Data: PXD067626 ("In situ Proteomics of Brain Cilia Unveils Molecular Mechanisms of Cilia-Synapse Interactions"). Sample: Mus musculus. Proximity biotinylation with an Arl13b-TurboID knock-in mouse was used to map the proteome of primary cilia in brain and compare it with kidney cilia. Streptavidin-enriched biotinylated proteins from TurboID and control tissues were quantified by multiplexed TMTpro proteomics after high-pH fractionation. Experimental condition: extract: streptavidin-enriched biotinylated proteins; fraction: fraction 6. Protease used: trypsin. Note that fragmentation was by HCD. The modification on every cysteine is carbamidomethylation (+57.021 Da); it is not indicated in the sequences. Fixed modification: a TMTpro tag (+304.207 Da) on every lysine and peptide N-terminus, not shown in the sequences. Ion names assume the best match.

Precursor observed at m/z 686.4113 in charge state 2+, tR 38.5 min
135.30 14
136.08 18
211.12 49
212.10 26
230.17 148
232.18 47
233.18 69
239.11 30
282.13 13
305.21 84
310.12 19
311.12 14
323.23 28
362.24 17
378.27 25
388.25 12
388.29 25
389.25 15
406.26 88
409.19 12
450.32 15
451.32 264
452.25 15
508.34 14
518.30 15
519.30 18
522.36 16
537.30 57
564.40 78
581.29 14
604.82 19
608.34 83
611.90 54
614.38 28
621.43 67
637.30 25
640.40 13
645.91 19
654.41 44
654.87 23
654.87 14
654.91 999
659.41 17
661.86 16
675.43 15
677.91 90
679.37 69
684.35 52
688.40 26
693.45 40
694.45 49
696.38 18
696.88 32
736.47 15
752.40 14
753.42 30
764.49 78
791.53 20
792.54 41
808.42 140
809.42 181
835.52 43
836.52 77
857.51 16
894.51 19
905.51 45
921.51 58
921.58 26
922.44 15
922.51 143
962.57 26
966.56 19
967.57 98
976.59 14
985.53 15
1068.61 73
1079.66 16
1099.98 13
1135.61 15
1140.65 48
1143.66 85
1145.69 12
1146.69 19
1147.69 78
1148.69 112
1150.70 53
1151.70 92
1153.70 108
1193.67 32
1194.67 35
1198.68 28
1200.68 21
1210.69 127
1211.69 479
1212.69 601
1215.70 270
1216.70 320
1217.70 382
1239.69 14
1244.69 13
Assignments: 451.32 = y1; 808.42 = b5; 406.26 = b1; 305.21 = whole tag; 608.34 = b3; 764.49 = y4; 564.40 = y2; 679.37 = b4; 921.51 = b6; 537.30 = b2; 835.52 = y5; 693.45 = y3; 378.27 = a1; 966.56 = y6; 519.30 = b2-H2O; 675.43 = y3-H2O
Top candidate: TMAAEIK (99%)
Formula: C48[13C]14H108N10[15N]4O17S
Calculated monoisotopic mass: 1370.8089 Da
Share of listed intensity explained: 16%
Bonds covered: 6 of 6
Neutral mass: 1370.808 Da